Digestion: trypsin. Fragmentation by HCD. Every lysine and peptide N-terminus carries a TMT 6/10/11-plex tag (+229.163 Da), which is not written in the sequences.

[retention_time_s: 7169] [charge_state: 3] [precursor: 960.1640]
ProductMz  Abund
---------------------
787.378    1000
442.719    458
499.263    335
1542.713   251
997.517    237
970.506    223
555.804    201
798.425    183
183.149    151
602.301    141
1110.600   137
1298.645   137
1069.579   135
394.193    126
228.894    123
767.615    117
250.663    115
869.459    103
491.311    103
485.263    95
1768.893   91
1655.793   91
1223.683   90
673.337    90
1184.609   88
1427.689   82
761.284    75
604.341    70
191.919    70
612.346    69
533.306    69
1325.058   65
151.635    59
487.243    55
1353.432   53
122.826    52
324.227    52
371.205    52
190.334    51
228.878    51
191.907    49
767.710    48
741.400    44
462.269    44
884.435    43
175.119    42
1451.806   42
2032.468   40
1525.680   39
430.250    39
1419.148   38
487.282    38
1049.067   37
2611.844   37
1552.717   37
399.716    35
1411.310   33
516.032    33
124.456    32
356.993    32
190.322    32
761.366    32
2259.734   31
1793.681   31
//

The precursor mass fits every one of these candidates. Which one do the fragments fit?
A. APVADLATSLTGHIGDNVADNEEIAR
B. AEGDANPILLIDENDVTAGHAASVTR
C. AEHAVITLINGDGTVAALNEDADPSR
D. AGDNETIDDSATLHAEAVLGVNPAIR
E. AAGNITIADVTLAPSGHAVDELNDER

Answer: B (AEGDANPILLIDENDVTAGHAASVTR). b and y ions with a match: 2 for A, 26 for B, 2 for C, 1 for D and 1 for E.

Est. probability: 99%
Ions assigned: y1 (175.119), int(PIL) (324.227), y7^2 (371.205), y8^2 (399.716), b2 (430.250), y4 (462.269), y5 (533.306), b4 (602.301), y6 (604.341), b5 (673.337), y7 (741.400), b6 (787.378), y8 (798.425), y9 (869.459), b7 (884.435), y10 (970.506), b8 (997.517), y11 (1069.579), b9 (1110.600), y12 (1184.609), b10 (1223.683), y13 (1298.645), y14 (1427.689), b12 (1451.806), y15-17 (1525.680), y15 (1542.713), y16 (1655.793), y17 (1768.893)